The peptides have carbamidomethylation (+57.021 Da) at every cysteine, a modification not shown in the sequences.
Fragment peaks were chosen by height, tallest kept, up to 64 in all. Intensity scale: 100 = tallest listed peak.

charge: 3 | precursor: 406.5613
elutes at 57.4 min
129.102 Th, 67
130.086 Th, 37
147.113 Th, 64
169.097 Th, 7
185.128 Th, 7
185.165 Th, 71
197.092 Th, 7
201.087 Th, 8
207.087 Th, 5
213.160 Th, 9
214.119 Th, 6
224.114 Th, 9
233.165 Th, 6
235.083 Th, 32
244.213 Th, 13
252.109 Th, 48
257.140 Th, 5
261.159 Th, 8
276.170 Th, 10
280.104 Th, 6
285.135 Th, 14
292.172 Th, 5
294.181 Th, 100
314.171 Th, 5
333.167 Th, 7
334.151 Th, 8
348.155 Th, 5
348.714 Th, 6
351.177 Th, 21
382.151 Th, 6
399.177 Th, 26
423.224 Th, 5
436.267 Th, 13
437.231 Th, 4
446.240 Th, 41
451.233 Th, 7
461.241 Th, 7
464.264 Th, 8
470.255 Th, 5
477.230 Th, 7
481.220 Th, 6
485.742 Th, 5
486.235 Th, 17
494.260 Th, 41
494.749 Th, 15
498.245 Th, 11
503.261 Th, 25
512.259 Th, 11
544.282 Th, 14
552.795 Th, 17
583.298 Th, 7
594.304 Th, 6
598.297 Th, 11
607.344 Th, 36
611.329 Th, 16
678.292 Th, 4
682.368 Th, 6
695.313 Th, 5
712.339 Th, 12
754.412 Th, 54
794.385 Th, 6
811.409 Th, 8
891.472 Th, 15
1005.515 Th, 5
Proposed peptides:
1. LVNHFIAEFK 99%
PTMs: none | Formula: C59H88N14O14 | Calculated monoisotopic mass: 1216.6604 Da | Precursor mass error: +1.3 ppm | Share of listed intensity explained: 82% | Order not shown by the fragments: none
Fragment annotation:
129.102 Th, 67 [y1-H2O]
130.086 Th, 37 [y1-NH3]
147.113 Th, 64 [y1]
169.097 Th, 7 [?]
185.128 Th, 7 [IA internal]
185.165 Th, 71 [a2]
197.092 Th, 7 [?]
201.087 Th, 8 [AE internal]
207.087 Th, 5 [?]
213.160 Th, 9 [b2]
214.119 Th, 6 [VN internal]
224.114 Th, 9 [NH-CO internal]
233.165 Th, 6 [FI-CO internal]
235.083 Th, 32 [?]
244.213 Th, 13 [?]
252.109 Th, 48 [NH internal]
257.140 Th, 5 [HF-CO internal]
261.159 Th, 8 [FI internal]
276.170 Th, 10 [y2-H2O]
280.104 Th, 6 [?]
285.135 Th, 14 [HF internal]
292.172 Th, 5 [?]
294.181 Th, 100 [y2]
314.171 Th, 5 [IAE internal]
333.167 Th, 7 [?]
334.151 Th, 8 [?]
348.155 Th, 5 [AEF internal]
348.714 Th, 6 [?]
351.177 Th, 21 [VNH internal]
382.151 Th, 6 [?]
399.177 Th, 26 [NHF internal]
423.224 Th, 5 [y3]
436.267 Th, 13 [a4]
437.231 Th, 4 [y7-H2O++]
446.240 Th, 41 [y7++]
451.233 Th, 7 [?]
461.241 Th, 7 [FIAE internal]
464.264 Th, 8 [b4]
470.255 Th, 5 [?]
477.230 Th, 7 [y4-NH3]
481.220 Th, 6 [?]
485.742 Th, 5 [?]
486.235 Th, 17 [?]
494.260 Th, 41 [y4]
494.749 Th, 15 [y8-NH3++]
498.245 Th, 11 [VNHF internal]
503.261 Th, 25 [y8++]
512.259 Th, 11 [NHFI internal]
544.282 Th, 14 [y9-NH3++]
552.795 Th, 17 [y9++]
583.298 Th, 7 [?]
594.304 Th, 6 [b5-NH3]
598.297 Th, 11 [?]
607.344 Th, 36 [y5]
611.329 Th, 16 [b5]
678.292 Th, 4 [?]
682.368 Th, 6 [?]
695.313 Th, 5 [?]
712.339 Th, 12 [?]
754.412 Th, 54 [y6]
794.385 Th, 6 [?]
811.409 Th, 8 [?]
891.472 Th, 15 [y7]
1005.515 Th, 5 [y8]

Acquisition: The material is from Entamoeba histolytica HM-1:IMSS. The sample: strain: HM-1:IMSS; material: trophozoites; genotype: empty vector (pEhEx-HA mock); treatment: DSP crosslinking; medium: BIS medium; extract: anti-HA co-immunoprecipitation eluate. Cleavage enzyme: trypsin. Run on Orbitrap Fusion Lumos.